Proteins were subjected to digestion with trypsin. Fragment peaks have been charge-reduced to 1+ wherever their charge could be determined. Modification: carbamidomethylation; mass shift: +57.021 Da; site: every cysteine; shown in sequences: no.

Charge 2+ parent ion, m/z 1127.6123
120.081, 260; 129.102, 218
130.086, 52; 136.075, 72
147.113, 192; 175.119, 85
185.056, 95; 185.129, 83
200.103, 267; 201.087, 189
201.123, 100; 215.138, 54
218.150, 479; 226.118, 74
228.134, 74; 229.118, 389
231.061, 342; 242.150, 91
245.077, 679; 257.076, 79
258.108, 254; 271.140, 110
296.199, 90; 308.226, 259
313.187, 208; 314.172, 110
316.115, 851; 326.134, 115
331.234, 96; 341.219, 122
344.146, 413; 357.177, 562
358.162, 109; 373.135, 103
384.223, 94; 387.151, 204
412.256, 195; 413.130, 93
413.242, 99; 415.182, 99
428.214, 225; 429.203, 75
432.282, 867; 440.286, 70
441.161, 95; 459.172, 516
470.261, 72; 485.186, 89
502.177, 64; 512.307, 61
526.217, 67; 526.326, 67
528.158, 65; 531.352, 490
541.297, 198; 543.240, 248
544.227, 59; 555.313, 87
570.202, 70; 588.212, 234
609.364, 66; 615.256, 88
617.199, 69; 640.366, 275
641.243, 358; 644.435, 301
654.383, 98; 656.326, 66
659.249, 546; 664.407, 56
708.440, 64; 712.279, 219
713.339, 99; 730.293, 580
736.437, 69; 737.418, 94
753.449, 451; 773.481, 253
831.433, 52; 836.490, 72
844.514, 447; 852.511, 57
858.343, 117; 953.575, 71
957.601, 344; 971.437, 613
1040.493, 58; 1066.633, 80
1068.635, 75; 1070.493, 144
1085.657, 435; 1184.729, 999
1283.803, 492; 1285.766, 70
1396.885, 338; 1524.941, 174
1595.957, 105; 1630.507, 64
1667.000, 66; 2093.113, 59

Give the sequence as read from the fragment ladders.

The precursor appears at m/z 1127.6123 with charge 2+; its neutral mass is 2253.210 Da.

y ions read from the C-terminal end; the starting point is water plus a proton (19.018):
y1 147.113: +128.095 = K
y2 218.150: +71.037 = A
y3 331.234: +113.084 = L/I
y4 432.282: +101.048 = T
y5 531.352: +99.070 = V
y6 644.435: +113.083 = L/I
y7 773.481: +129.046 = E
y8 844.514: +71.033 = A
y9 957.601: +113.087 = L/I
y10 1085.657: +128.056 = Q
y11 1184.729: +99.072 = V
y12 1283.803: +99.074 = V
y13 1396.885: +113.082 = L/I
y14 1524.941: +128.056 = Q
y16 1667.000: +142.059 = a mass that would fit A + A
End of the y ladder to MH+: 587.22 = a gap, not read here

b-ion series, N-terminus onward, starting at 1.007 (a proton):
b2 231.061: +230.054 = a mass that would fit D + D
b3 344.146: +113.085 = L/I
b4 459.172: +115.026 = D
b5 588.212: +129.040 = E
b6 659.249: +71.037 = A
b7 730.293: +71.044 = A
b8 858.343: +128.050 = Q
b9 971.437: +113.094 = L/I
b10 1070.493: +99.056 = V

Partial sequence: [230.054]LDEAAQLVVQLAELVTLAK. I and L are not distinguished.

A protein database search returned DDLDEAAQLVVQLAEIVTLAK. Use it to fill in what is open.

DD weighs 230.054, for the gap of 230.054.
The peptide's calculated mass is 2253.210 Da.

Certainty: 99%
Fragment matches: 1184.729 = y11 | 432.282 = y4 | 316.115 = int. DEA | 245.077 = int. DE | 971.437 = b9 | 730.293 = b7 | 659.249 = b6 | 459.172 = b4 | 1283.803 = y12 | 531.352 = y5 | 218.150 = y2 | 844.514 = y8 | 1085.657 = y10 | 344.146 = b3 | 229.118 = int. DL | 641.243 = b6-H2O | 957.601 = y9 | 231.061 = b2 | 1396.885 = y13 | 644.435 = y6 | 200.103 = int. AQ | 773.481 = y7 | 588.212 = b5 | 712.279 = b7-H2O | 129.102 = y1-H2O | 313.187 = int. AQL | 387.151 = int. DEAA | 412.256 = int. AQLV | 147.113 = y1 | 201.087 = int. EA | 1524.941 = y14 | 1070.493 = b10 | 341.219 = int. QLV | 858.343 = b8 | 326.134 = b3-H2O | 271.140 = int. AAQ | 314.172 = int. LAE | 358.162 = int. LDE | 1595.957 = y15 | 201.123 = y2-NH3 | 413.242 = int. AEIV | 331.234 = y3 | 441.161 = b4-H2O | 384.223 = int. AAQL | 242.150 = int. QL | 185.129 = int. LA | 1068.635 = y10-NH3 | 228.134 = int. VQ | 570.202 = b5-H2O | 440.286 = int. QLVV | 1667.000 = y16 | 215.138 = int. TL | 130.086 = y1-NH3